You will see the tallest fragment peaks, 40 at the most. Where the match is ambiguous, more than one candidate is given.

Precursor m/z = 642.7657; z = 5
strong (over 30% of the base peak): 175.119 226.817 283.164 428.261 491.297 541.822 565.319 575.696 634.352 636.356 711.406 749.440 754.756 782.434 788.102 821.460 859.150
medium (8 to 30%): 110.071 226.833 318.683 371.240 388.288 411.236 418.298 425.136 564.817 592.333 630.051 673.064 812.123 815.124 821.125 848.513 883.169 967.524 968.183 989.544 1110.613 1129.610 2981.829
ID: [TMTpro]-EK[TMTpro]DTPIK[TMTpro]YEDETVLAHGPVR (confidence 0.99)
Modifications: a TMTpro tag on the N-terminus, a TMTpro tag on K2 and a TMTpro tag on K7
Elemental formula: C125[13C]21H236N30[15N]6O43
Monoisotopic mass: 3208.7914 Da
Precursor error: +0.2 ppm
Matched intensity: 57%
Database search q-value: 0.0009
Observed mass: 3208.792 Da
Residues the ladder does not order: E1-D3, P5-K7, E11-T12, P18-V19
Ion assignments: 175.12 (y1); 371.24 (y3); 428.26 (y4); 565.32 (y5); 283.16 (y5^2); 636.36 (y6); 318.68 (y6^2); 749.44 (y7); 848.51 (y8); 491.30 (b3^2); 541.82 (b4^2); 575.70 (b7^3); 630.05 (b8^3); 673.06 (b9^3); 711.41 (b10^3); 788.10 (b12^3); 821.13 (b13^3); 411.24 (y4-NH3); 110.07 (imm H)

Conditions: The digest was prepared with trypsin. Spectra were acquired on Orbitrap Fusion Lumos.